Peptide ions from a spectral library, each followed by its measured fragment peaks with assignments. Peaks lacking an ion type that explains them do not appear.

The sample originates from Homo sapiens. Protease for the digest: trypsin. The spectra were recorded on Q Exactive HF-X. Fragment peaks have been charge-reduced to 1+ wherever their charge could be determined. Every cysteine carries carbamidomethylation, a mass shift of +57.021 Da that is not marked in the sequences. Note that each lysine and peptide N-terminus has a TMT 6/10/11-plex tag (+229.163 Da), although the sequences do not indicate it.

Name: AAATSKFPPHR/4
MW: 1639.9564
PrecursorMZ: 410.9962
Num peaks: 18
110.071 100 H immonium
120.081 31 F immonium
175.119 21 y1
230.170 74 cleaved tag
273.212 5 a1
301.207 9 b1
318.188 4 y9++++
372.244 16 b2
409.230 21 y3
443.284 19 b3
494.813 19 b6++
506.283 4 y4
526.318 3 b4-H2O
544.329 3 b4
970.607 3 b6-H2O
1097.640 4 y7
1107.691 8 a7
1135.685 3 b7
How sure: 0.99